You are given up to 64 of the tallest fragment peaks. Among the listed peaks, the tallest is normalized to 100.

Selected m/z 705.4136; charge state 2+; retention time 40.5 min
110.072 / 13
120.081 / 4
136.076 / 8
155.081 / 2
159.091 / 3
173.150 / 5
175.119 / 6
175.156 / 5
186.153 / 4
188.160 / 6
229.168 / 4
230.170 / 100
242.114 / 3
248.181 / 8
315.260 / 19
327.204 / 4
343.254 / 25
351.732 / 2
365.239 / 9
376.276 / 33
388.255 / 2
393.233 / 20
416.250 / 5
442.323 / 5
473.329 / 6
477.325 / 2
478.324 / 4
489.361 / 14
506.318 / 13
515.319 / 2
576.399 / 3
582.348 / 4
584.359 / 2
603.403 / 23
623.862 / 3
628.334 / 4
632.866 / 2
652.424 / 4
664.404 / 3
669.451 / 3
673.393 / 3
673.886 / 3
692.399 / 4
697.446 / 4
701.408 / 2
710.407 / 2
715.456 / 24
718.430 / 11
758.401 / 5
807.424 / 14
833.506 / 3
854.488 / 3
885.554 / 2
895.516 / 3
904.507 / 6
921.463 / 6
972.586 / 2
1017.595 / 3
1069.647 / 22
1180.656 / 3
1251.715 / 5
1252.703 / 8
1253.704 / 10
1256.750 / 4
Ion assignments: y1+ +K(+229.16) at 376.276 | y2+ +I at 489.361 | y3+ +Y at 652.424 | y5+ +QD at 895.516 | b1+ +(+229.16)-W at 416.250 | b2+ +V at 515.319 | b4+ +QD at 758.401 | b5+ +Y at 921.463 | a1+ at 388.255 | Y immonium at 136.076 | W immonium at 159.091 | intact tag at 230.170
Peptide candidates:
#1 (+229.16)-WVQDYIK(+229.16): fairly high
Molecular formula: C62[13C]8H106N12[15N]2O16
Precursor error: +0.4 ppm
Bonds covered: 5 of 6
Protein: C-C motif chemokine 14 (CCL14, Q16627)
Species: Homo sapiens

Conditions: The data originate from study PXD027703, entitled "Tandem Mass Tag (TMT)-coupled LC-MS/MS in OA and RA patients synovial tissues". Organism: Homo sapiens. Protease: trypsin. Spectra from Q Exactive, fragmentation method HCD.